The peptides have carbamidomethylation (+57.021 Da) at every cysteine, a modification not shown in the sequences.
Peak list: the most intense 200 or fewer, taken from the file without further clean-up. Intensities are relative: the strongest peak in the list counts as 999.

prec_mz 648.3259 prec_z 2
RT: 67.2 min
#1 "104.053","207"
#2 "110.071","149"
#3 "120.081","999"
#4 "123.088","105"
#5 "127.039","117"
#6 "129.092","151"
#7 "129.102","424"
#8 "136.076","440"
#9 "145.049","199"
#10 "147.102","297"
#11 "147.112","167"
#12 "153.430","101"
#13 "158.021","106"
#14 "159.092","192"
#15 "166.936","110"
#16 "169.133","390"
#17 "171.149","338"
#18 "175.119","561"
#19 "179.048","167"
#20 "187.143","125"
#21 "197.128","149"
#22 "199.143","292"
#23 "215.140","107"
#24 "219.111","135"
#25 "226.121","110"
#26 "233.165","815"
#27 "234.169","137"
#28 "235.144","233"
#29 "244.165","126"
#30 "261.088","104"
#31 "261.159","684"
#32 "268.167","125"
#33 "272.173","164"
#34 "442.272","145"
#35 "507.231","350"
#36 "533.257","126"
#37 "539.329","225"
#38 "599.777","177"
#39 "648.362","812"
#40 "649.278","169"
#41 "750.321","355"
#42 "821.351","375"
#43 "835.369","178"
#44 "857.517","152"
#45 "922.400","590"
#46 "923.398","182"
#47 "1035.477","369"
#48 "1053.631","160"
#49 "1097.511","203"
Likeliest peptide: FLLTAGADCTAR (confidence 99%)
Mods: only the fixed ones; Calculated mass: 1294.6340 Da; Precursor mass error: +2.5 ppm; Share of listed intensity explained: 44%; Cleavages seen: 6 of 11; Organism: Chlamydomonas reinhardtii
Identified fragments: 175.119 y1 +R | 507.231 y4 +CTA | 750.321 y7 +GAD | 821.351 y8 +A | 922.400 y9 +T | 1035.477 y10 +L | 261.159 b2 +FL | 233.165 a2 | 187.143 internal LT-CO | 197.128 internal LT-H2O | 215.140 internal LT | 120.081 imm F | 234.169 a2 M+1 | 923.398 y9 M+1

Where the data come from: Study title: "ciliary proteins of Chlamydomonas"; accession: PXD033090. Source species: Chlamydomonas reinhardtii. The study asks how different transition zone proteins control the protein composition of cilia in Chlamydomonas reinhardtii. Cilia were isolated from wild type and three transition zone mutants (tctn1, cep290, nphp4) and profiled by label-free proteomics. Conditions of this sample: strain: 21gr (CC-1690, mt+); genotype: wild type; material: cilia. Enzyme used for proteolysis: trypsin. MS/MS on Q Exactive HF, fragmentation by HCD.